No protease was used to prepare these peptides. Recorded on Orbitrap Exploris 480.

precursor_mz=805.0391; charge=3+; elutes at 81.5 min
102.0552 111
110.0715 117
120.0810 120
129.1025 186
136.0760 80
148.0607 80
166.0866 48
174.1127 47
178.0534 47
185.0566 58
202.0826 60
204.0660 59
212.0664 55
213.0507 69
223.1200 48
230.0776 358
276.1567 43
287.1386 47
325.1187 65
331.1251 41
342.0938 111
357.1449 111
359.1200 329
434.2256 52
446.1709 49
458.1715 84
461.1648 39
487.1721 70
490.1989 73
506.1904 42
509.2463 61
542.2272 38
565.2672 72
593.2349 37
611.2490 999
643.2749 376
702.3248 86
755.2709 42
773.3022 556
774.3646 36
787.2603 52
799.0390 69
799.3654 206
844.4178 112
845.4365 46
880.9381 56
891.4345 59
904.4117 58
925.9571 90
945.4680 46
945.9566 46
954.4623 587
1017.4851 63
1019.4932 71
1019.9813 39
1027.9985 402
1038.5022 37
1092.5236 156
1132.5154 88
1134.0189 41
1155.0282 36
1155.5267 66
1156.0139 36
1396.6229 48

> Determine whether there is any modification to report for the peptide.
None to report.

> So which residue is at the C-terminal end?
Glutamate, i.e. E.

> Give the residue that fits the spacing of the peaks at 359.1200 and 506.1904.
The distance between the peaks is 147.0704, which fits the residue mass of phenylalanine (F), 147.0684.

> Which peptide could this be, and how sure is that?
1) DNEFGYSNRVVDLMAHMASKE (near certain, 99%)

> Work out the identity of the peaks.
148.0607 y1; 276.1567 y2; 434.2256 y4; 565.2672 y5; 702.3248 y6; 904.4117 y8; 1017.4851 y9; 509.2463 y9^2; 1132.5154 y10; 844.4178 y15^2; 925.9571 y16^2; 954.4623 y17^2; 1027.9985 y18^2; 1092.5236 y19^2; 230.0776 b2; 359.1200 b3; 506.1904 b4; 542.2272 b9^2; 1396.6229 b12; 945.9566 y17-17^2; 1019.4932 y18-17^2; 212.0664 b2-18; 213.0507 b2-17; 342.0938 b3-17; 202.0826 a2; 331.1251 a3; 799.0390 parent-18^3; 799.3654 parent-17^3; 102.0552 immonium E; 110.0715 immonium H; 120.0810 immonium F; 136.0760 immonium Y

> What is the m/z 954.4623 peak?
m/z 954.4623, ion y17^2, the last 17 residues (GYSNRVVDLMAHMASKE), charge 2+.

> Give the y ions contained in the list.
y1, y2, y4, y5, y6, y8, y9, y10, y15, y16, y17, y18 and y19.

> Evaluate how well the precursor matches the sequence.
With a calculated m/z of 805.0352, the error comes to +4.8 ppm.